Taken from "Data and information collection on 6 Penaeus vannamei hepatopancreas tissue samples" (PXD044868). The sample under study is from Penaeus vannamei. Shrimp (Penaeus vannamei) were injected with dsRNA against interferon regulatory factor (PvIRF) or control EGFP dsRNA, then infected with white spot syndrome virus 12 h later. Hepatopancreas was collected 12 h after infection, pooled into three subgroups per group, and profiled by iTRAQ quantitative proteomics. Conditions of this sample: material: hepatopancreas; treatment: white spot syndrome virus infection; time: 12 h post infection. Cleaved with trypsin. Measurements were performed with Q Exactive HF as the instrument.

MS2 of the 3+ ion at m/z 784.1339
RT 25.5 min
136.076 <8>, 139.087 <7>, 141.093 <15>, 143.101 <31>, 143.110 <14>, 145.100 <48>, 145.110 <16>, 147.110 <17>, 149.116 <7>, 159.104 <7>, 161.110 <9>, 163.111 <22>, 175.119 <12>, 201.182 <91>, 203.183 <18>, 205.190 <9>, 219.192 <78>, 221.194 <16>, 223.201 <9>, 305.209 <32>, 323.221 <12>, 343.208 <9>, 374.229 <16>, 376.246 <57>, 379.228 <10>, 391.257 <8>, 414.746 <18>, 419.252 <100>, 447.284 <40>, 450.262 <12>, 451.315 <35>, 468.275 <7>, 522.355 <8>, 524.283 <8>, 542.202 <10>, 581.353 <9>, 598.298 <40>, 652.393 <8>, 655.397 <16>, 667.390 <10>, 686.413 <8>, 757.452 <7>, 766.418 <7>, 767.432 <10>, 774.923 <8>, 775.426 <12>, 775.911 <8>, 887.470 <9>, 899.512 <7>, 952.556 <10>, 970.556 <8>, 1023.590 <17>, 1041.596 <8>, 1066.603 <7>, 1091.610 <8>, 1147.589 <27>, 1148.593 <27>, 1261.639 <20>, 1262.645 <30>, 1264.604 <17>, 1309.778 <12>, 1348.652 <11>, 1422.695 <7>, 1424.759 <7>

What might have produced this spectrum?
(+304.21)-AAPAAAAAAAPK(+304.21)EEAK(+304.21), probability 99%

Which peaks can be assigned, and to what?
b1 at 376.246, b2 at 447.284, y1 at 451.315, cleaved tag at 305.209, b10-H2O at 1023.590, y6^2 at 655.397, y6 at 1309.778, y14^2 at 952.556, b10 at 1041.596, b5 at 686.413, y2 at 522.355, b9 at 970.556, b6 at 757.452, b8 at 899.512